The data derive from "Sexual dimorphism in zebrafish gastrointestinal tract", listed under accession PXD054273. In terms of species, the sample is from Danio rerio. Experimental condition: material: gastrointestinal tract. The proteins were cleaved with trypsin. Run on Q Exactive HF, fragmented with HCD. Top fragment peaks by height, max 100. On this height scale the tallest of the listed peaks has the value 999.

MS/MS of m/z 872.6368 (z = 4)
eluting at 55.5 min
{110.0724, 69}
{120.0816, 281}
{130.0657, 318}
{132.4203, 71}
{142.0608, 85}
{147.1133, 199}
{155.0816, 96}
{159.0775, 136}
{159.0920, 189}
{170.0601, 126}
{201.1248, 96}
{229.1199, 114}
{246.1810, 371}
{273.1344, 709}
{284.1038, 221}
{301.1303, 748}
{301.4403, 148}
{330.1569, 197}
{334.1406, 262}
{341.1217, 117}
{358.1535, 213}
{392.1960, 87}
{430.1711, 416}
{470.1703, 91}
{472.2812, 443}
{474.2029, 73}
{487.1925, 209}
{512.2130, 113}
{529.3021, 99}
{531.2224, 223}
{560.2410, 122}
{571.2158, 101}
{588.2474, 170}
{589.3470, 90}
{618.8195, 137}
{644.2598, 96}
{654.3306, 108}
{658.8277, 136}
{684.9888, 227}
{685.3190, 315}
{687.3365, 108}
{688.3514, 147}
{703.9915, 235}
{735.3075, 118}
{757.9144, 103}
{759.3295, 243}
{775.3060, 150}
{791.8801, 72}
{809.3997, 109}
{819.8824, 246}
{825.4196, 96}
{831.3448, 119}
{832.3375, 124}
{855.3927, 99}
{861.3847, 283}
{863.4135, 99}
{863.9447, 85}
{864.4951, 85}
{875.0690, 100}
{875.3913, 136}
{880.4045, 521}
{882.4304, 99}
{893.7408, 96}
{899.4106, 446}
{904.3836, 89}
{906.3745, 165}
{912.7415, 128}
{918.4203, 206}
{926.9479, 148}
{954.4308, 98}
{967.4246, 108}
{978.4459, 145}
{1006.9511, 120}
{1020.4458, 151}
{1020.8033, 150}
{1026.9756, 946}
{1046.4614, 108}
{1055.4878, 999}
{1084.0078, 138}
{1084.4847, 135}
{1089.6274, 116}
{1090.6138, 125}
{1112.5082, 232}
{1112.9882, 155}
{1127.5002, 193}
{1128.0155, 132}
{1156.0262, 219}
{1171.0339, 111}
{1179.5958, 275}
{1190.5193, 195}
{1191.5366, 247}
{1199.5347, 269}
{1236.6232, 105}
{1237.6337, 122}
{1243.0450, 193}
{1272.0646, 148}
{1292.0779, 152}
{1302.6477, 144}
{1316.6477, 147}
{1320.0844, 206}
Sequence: NWETGFGGPGSSSNPC(cam)SQTYHGPSIH(cam)SEPEVK - more likely than not, 70%
Fragment ions:
110.0724  immonium H
120.0816  immonium F
147.1133  y1
155.0816  internal GP
159.0775  internal TG
159.0920  immonium W
201.1248  internal SI
229.1199  internal EV
246.1810  y2
273.1344  a2
284.1038  b2-NH3
301.1303  b2
358.1535  internal YHG
430.1711  b3
472.2812  y4
531.2224  b4
571.2158  b5-NH3
588.2474  b5
618.8195  y11(2+)
687.3365  y12(2+)
688.3514  y6
703.9915  y18(3+)
735.3075  b6
775.3060  b7-NH3
831.3448  b8-H2O
832.3375  b8-NH3
880.4045  y24(3+)
882.4304  y7
899.4106  y25(3+)
918.4203  y26(3+)
926.9479  y16(2+)
967.4246  y27(3+)
1006.9511  y17(2+)
1046.4614  y18-H2O(2+)
1055.4878  y18(2+)
1112.5082  y19(2+)
1156.0262  y20(2+)
1179.5958  y10
1190.5193  y21-H2O(2+)
1199.5347  y21(2+)
1236.6232  y11
1237.6337  y11 iso1
1243.0450  y22(2+)
1320.0844  y24(2+)